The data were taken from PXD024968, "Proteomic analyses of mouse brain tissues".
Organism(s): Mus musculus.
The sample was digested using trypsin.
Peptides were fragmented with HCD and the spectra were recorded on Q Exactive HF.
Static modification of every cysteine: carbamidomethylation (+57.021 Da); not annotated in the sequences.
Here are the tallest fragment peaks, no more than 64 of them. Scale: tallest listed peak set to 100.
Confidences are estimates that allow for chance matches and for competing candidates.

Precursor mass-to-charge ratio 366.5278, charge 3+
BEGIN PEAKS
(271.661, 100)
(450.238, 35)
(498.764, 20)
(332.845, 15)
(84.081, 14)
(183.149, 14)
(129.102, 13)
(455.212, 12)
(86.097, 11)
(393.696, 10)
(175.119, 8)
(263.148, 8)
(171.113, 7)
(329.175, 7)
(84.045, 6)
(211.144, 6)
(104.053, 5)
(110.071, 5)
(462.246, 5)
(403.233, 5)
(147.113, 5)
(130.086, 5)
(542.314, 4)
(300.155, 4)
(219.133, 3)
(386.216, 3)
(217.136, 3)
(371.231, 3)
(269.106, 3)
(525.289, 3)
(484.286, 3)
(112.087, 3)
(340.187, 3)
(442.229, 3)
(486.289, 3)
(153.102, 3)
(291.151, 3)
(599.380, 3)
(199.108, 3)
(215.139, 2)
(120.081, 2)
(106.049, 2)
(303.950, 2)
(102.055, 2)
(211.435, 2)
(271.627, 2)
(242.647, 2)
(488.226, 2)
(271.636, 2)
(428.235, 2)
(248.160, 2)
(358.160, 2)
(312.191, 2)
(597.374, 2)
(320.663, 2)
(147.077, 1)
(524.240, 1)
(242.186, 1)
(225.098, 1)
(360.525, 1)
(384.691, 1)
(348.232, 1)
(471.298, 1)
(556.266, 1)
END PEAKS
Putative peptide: TPLEDPNRR, 0.99
Molecular formula: C45H76N16O16
Calculated monoisotopic mass: 1096.5625 Da
Mass error: -0.9 ppm
Share of listed intensity explained: 70%
Cleavages seen: 6 of 8
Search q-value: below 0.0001
Species: Mus musculus
Measured neutral mass: 1096.562 Da
Residues the ladder does not order: P6-R8
Peaks accounted for: 175.119 is y1, 542.314 is y4, 271.661 is y4 2+, 329.175 is y5 2+, 393.696 is y6 2+, 450.238 is y7 2+, 498.764 is y8 2+, 332.845 is y8 3+, 199.108 is b2, 312.191 is b3, 556.266 is b5, 428.235 is y3-NH3, 525.289 is y4-NH3, 263.148 is y4-NH3 2+, 320.663 is y5-NH3 2+, 384.691 is y6-H2O 2+, 171.113 is a2, 360.525 is p-H2O 3+, 183.149 is internal PL-CO, 211.144 is internal PL, 340.187 is internal PLE, 358.160 is internal LED, 455.212 is internal PLED, 84.045 is immonium E-H2O, 86.097 is immonium L/I, 102.055 is immonium E, 112.087 is immonium R-NH3